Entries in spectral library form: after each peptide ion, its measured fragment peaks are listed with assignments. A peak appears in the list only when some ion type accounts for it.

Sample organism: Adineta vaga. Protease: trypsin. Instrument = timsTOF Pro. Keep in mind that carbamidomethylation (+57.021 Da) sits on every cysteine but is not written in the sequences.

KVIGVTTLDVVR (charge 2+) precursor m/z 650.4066
228.173 5 b2
270.182 4 internal VIG
323.244 5 b3-H2O
341.254 16 b3
373.256 16 y3
398.276 7 b4
469.352 13 a5
488.281 7 y4
497.346 24 b5
528.310 4 y10-NH3^2
570.398 4 a6
598.395 8 b6
601.369 19 y5
641.399 6 p-H2O^2
641.892 17 p-NH3^2
702.415 33 y6
786.435 4 y7-NH3
803.463 73 y7
902.529 24 y8
927.539 8 b9
959.550 100 y9
1055.619 4 y10-NH3
1072.634 93 y10
1171.708 32 y11
Est. probability: 99%

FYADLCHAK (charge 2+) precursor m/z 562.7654
283.144 30 a2
298.095 3 internal CH
311.139 8 b2
337.196 3 y3-H2O
350.137 5 internal YAD
355.209 22 y3
369.135 6 internal CHA
382.176 4 b3
407.701 4 y7^2
408.199 4 y7^2 iso1
411.179 5 internal LCH
489.233 5 y8^2
497.208 3 b4
498.214 4 y4-NH3
515.239 23 y4
526.209 5 internal DLCH
628.325 27 y5
743.351 39 y6
796.376 6 y7-H2O
814.388 100 y7
977.451 27 y8
Est. probability: 99%